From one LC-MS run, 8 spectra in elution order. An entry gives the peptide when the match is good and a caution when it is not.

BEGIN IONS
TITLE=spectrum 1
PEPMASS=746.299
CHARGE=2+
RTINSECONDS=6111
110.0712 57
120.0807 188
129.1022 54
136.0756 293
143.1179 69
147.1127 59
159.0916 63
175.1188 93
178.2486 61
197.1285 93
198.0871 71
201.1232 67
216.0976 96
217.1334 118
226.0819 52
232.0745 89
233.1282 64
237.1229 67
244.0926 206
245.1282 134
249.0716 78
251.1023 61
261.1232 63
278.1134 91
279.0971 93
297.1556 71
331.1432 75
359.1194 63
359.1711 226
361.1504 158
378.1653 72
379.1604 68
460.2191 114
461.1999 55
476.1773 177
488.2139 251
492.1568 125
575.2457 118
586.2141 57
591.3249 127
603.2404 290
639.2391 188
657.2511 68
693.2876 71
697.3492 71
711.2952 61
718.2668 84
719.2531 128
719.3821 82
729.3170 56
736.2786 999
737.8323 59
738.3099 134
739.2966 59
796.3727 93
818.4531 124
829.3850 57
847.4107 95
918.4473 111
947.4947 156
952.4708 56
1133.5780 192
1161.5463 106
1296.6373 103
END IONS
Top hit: YDYNTVPFNEDD
Est. probability: 90%
Protein: Cartilage intermediate layer protein 1 (CILP, O75339)
Location: 922-933
Taxon: Homo sapiens
Specificity: one end was not made by the enzyme
Fragment annotation: 249.0716 is y2 | 492.1568 is y4 | 736.2786 is y6 | 279.0971 is b2 | 657.2511 is b5 | 718.2668 is y6-H2O | 719.2531 is y6-NH3 | 639.2391 is b5-H2O | 738.3099 is b6-H2O | 739.2966 is b6-NH3 | 251.1023 is a2 | 359.1194 is int NED | 359.1711 is int PFN | 361.1504 is int YNT-H2O | 379.1604 is int YNT | 488.2139 is int PFNE | 603.2404 is int PFNED | 120.0807 is immonium F | 136.0756 is immonium Y

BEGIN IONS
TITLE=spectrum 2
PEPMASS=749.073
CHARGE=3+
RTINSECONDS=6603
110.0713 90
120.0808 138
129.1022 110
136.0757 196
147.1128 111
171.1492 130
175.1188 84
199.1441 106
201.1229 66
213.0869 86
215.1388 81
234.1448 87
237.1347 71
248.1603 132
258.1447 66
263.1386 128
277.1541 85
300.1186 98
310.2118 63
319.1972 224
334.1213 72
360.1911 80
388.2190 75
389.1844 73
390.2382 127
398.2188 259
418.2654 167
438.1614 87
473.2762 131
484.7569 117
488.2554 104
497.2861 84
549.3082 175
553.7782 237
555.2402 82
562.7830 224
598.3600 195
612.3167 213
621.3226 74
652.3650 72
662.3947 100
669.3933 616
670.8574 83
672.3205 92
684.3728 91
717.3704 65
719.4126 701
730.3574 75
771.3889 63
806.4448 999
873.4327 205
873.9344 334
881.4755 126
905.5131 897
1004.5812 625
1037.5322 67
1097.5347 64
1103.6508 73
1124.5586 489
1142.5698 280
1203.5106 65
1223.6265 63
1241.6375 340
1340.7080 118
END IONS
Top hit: KEINLAPDSSSVVVSGLMVATK
Est. probability: 99%
Protein: Fibronectin (FN1, P02751)
Location: 1857-1878
Taxon: Homo sapiens
Specificity: one end was not made by the enzyme
Fragment annotation: 147.1128 is y1 | 248.1603 is y2 | 319.1972 is y3 | 418.2654 is y4 | 549.3082 is y5 | 662.3947 is y6 | 719.4126 is y7 | 806.4448 is y8 | 905.5131 is y9 | 1004.5812 is y10 | 1103.6508 is y11 | 258.1447 is b2 | 598.3600 is b5 | 669.3933 is b6 | 881.4755 is b8 | 484.7569 is b9²⁺ | 1142.5698 is b11 | 1241.6375 is b12 | 621.3226 is b12²⁺ | 1340.7080 is b13 | 670.8574 is b13²⁺ | 129.1022 is y1-H2O | 201.1229 is y4-NH3²⁺ | 652.3650 is b6-NH3 | 1037.5322 is b10-H2O | 1124.5586 is b11-H2O | 562.7830 is b11-H2O²⁺ | 1223.6265 is b12-H2O | 612.3167 is b12-H2O²⁺ | 171.1492 is int VV-CO | 199.1441 is int VV | 213.0869 is int PD | 300.1186 is int PDS | 389.1844 is int SGLM

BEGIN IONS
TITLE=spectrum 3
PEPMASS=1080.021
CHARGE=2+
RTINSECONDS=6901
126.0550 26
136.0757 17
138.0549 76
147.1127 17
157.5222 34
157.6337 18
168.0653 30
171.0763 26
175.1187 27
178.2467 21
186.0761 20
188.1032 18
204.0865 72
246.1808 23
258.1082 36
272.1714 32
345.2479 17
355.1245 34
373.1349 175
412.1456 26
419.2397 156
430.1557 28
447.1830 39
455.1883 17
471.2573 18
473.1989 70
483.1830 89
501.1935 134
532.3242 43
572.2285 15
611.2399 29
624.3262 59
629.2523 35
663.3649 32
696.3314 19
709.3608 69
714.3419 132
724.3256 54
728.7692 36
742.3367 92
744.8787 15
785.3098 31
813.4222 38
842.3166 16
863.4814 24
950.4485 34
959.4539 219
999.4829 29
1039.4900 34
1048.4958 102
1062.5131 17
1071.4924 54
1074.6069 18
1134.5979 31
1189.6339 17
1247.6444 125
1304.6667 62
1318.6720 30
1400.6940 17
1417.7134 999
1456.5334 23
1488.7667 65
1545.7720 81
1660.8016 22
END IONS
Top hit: AGLP[+15.9949]GSDGAP[+15.9949]GP[+15.9949]P[+15.9949]GTSLMLPFR
Est. probability: 70%
Could also be: none of these (prob. 30%)
Fragment annotation: 175.1187 is y1 | 419.2397 is y3 | 532.3242 is y4 | 663.3649 is y5 | 863.4814 is y7 | 1134.5979 is y10 | 1247.6444 is y11 | 624.3262 is y11²⁺ | 1304.6667 is y12 | 1417.7134 is y13 | 709.3608 is y13²⁺ | 744.8787 is y14²⁺ | 1545.7720 is y15 | 1660.8016 is y16 | 959.4539 is y19²⁺ | 742.3367 is b9 | 1400.6940 is y13-NH3 | 950.4485 is y19-H2O²⁺ | 724.3256 is b9-H2O | 714.3419 is a9 | 171.0763 is int P[+15.9949]G | 258.1082 is int P[+15.9949]GS | 373.1349 is int P[+15.9949]GSD | 430.1557 is int P[+15.9949]GSDG | 501.1935 is int P[+15.9949]GSDGA

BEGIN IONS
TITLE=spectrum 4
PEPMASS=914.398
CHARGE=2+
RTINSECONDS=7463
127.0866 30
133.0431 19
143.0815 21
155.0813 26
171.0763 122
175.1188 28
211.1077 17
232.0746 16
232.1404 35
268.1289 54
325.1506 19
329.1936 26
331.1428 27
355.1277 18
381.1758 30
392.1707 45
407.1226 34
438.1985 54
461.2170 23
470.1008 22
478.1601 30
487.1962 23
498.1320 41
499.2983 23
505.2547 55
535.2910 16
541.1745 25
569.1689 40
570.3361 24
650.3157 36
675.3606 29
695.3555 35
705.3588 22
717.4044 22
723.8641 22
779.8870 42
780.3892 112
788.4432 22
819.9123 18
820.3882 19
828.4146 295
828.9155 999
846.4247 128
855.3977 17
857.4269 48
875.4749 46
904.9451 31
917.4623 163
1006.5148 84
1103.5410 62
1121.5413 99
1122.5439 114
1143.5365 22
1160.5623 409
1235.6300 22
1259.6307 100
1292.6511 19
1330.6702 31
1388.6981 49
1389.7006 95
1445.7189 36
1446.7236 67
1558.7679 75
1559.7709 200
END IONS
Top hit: SC[+47.9847]VC[+57.0215]AVGWAGNGILC[+57.0215]GR
Est. probability: 85%
Could also be: none of these (prob. 15%)
Protein: Cartilage oligomeric matrix protein (COMP, P49747)
Location: 252-268
Taxon: Homo sapiens
Fragment annotation: 175.1188 is y1 | 232.1404 is y2 | 392.1707 is y3 | 505.2547 is y4 | 675.3606 is y6 | 846.4247 is y8 | 917.4623 is y9 | 1103.5410 is y10 | 1160.5623 is y11 | 1259.6307 is y12 | 1330.6702 is y13 | 498.1320 is b4 | 569.1689 is b5 | 1143.5365 is y11-NH3 | 541.1745 is a5 | 331.1428 is int VC[+57.0215]A | 133.0431 is immonium C(cam)

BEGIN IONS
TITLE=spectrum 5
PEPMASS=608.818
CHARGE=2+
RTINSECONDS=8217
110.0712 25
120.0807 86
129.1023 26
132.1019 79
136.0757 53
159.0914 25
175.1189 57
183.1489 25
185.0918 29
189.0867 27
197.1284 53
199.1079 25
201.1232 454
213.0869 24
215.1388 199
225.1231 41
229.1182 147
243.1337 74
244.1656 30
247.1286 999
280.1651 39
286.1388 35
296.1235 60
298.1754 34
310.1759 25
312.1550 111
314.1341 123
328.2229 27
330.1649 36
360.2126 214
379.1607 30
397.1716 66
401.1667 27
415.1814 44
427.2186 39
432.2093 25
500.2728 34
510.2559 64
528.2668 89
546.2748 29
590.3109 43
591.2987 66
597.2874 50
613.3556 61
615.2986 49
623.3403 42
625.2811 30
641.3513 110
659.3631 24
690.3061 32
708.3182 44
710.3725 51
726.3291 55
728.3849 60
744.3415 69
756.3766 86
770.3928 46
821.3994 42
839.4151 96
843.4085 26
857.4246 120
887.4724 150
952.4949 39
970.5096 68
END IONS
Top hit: EISPDTTLLDL
Est. probability: 98%
Protein: Biglycan (BGN, P21810)
Location: 87-97
Taxon: Homo sapiens
Specificity: one end was not made by the enzyme
Fragment annotation: 132.1019 is y1 | 247.1286 is y2 | 360.2126 is y3 | 887.4724 is y8 | 243.1337 is b2 | 330.1649 is b3 | 427.2186 is b4 | 744.3415 is b7 | 857.4246 is b8 | 970.5096 is b9 | 229.1182 is y2-H2O | 225.1231 is b2-H2O | 312.1550 is b3-H2O | 625.2811 is b6-H2O | 726.3291 is b7-H2O | 839.4151 is b8-H2O | 952.4949 is b9-H2O | 215.1388 is a2 | 185.0918 is int SP | 201.1232 is int IS | 213.0869 is int PD | 280.1651 is int ISP-H2O | 296.1235 is int PDT-H2O | 298.1754 is int ISP | 314.1341 is int PDT | 328.2229 is int TLL | 401.1667 is int SPDT | 415.1814 is int PDTT | 528.2668 is int PDTTL | 641.3513 is int PDTTLL

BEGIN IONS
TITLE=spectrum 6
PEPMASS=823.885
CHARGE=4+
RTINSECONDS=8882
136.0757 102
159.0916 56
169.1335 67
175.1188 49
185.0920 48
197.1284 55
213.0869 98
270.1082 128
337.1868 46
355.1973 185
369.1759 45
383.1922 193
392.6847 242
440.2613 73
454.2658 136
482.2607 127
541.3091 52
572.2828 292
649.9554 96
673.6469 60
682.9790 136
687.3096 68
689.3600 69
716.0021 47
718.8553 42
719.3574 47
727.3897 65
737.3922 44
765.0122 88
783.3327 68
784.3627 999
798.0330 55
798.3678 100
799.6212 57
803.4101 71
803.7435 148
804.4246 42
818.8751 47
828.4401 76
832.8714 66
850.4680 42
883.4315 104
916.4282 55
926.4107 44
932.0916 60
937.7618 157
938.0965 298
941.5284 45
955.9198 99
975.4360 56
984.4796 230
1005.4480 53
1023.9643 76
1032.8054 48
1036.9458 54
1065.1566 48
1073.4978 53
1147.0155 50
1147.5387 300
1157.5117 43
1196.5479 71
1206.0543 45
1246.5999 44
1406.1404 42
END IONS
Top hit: VPDGLPSALEQLYM[+15.9949]EHNNVYTVPDSYFR + a sodium ion in place of a proton (+21.982 Da) (site open)
Est. probability: 85%
Could also be: none of these (prob. 15%)
Protein: Fibromodulin (FMOD, Q06828)
Location: 238-265
Taxon: Homo sapiens
Fragment annotation: 175.1188 is y1 | 572.2828 is y4 | 687.3096 is y5 | 784.3627 is y6 | 392.6847 is y6²⁺ | 883.4315 is y7 | 984.4796 is y8 | 1147.5387 is y9 | 1246.5999 is y10 | 1036.9458 is y16²⁺ | 1157.5117 is y18²⁺ | 1406.1404 is y23²⁺ | 937.7618 is y23³⁺ | 1032.8054 is y26³⁺ | 1065.1566 is y27³⁺ | 197.1284 is b2 | 369.1759 is b4 | 482.2607 is b5 | 850.4680 is b9 | 1023.9643 is b18²⁺ | 1073.4978 is b19²⁺ | 1196.5479 is b21-H2O²⁺ | 169.1335 is a2 | 454.2658 is a5 | 185.0920 is int PS | 213.0869 is int PD | 270.1082 is int PDG | 355.1973 is int GLPS | 383.1922 is int PDGL | 136.0757 is immonium Y | 938.0965 is y23³⁺ 13C

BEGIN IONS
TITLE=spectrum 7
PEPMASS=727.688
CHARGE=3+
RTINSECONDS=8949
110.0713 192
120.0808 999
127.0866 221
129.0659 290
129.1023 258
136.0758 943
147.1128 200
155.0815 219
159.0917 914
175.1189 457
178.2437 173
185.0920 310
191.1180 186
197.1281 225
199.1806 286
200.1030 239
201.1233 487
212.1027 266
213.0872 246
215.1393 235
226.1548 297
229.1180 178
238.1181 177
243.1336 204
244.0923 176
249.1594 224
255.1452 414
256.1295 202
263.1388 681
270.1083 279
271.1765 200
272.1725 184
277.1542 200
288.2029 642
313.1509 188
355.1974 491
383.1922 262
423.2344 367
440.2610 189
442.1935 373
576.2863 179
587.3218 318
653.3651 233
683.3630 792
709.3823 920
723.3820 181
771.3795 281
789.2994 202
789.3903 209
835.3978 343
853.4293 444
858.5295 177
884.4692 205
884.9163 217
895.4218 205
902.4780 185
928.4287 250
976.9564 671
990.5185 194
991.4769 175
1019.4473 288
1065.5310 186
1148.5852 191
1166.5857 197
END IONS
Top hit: AGAFDDLT[-18.0106]ELTYLYLDHNK
Est. probability: 10%
Could also be: AGAFDD[-18.0106]LTELTYLYLDHNK (prob. 10%); AGAFD[-18.0106]DLTELTYLYLDHNK (prob. 10%); AGAFDDLTE[-18.0106]LTYLYLDHNK (prob. 5%); none of these (prob. 65%)
Fragment annotation (first sequence): 147.1128 is y1 | 789.3903 is y6 | 902.4780 is y7 | 1065.5310 is y8 | 1166.5857 is y9 | 991.4769 is y16²⁺ | 129.0659 is b2 | 200.1030 is b3 | 129.1023 is y1-H2O | 771.3795 is y6-H2O | 884.4692 is y7-H2O | 110.0713 is immonium H | 120.0808 is immonium F | 136.0758 is immonium Y

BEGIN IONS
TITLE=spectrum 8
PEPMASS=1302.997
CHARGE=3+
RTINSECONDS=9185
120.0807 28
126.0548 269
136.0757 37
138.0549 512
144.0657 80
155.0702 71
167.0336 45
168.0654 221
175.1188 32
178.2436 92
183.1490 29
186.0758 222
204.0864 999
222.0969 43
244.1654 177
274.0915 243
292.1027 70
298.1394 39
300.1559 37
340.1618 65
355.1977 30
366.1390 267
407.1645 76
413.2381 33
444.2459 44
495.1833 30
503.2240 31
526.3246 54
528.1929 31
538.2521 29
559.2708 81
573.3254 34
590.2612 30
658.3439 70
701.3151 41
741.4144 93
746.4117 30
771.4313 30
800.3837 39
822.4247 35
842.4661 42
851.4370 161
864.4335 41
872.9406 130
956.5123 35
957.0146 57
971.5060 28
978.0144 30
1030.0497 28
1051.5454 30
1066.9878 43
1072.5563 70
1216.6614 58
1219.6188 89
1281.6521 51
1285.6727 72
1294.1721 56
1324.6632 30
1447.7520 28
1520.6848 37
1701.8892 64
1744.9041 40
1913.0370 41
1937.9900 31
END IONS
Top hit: LEGLLLGYGSNVSPNQYFPLPAEGK[+43.0058]FTEAIVDAEPK
Est. probability: 35%
Could also be: none of these (prob. 65%)
Fragment annotation: 244.1654 is y2 | 444.2459 is y4 | 559.2708 is y5 | 658.3439 is y6 | 771.4313 is y7 | 842.4661 is y8 | 971.5060 is y9 | 1072.5563 is y10 | 1219.6188 is y11 | 1447.7520 is y13 | 1744.9041 is y16 | 872.9406 is y16²⁺ | 978.0144 is y18²⁺ | 1051.5454 is y19²⁺ | 300.1559 is b3 | 413.2381 is b4 | 526.3246 is b5 | 1216.6614 is b12 | 355.1977 is y3-H2O | 864.4335 is y16-NH3²⁺ | 1937.9900 is y18-NH3 | 1285.6727 is b13-H2O | 298.1394 is int PAE | 340.1618 is int PNQ | 503.2240 is int PNQY | 120.0807 is immonium F | 136.0757 is immonium Y

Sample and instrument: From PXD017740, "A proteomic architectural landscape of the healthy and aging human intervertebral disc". The sample material stems from Homo sapiens. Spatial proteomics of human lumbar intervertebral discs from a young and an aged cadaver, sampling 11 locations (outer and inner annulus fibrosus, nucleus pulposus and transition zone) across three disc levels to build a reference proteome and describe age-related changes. Sample conditions: material: intervertebral disc; extract: 4M guanidine hydrochloride extract, tryptic peptides; fraction: high pH reversed-phase fraction 2. The enzyme used for digestion was trypsin. Acquisition: HCD on Orbitrap Fusion Lumos.